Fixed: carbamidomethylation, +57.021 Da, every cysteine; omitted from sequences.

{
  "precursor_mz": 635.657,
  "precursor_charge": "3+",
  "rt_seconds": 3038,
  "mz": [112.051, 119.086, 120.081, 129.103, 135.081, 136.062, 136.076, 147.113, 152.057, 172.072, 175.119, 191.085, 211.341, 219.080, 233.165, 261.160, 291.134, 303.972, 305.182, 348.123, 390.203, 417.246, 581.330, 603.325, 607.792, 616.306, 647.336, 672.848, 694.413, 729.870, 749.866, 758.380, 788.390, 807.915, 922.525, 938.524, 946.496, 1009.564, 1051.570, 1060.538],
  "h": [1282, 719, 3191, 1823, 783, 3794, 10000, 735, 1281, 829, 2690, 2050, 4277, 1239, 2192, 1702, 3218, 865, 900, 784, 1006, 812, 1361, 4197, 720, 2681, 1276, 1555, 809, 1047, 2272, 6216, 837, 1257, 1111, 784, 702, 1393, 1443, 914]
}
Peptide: [Formyl]-VYVGNLGNNGNKTELER (confidence 80%)
Neutral mass: 1903.949 Da
Ions assigned:
136.076 → imm Y
758.380 → y14++
291.134 → b2+
175.119 → y1+
616.306 → y11++
749.866 → y14-NH3++
672.848 → y12++
647.336 → y5+
807.915 → y15++
729.870 → y13++
390.203 → b3+
1060.538 → y9+
172.072 → GN internal
417.246 → y3+
607.792 → y11-NH3++
946.496 → y8+

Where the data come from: The biological source of the sample is Mus musculus. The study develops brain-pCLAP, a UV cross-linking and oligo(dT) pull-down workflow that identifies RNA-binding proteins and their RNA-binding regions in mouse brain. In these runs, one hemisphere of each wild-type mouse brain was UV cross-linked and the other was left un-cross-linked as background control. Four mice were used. Experimental condition: material: brain hemisphere dissociated cells; genotype: wild type (R6/2 littermate); treatment: UV cross-linked (254 nm); extract: oligo(dT) pull-down of RNA-bound peptides; method: Q Exactive HF, C18 nanoLC, DDA. Digest: trypsin. Spectra were acquired by HCD fragmentation.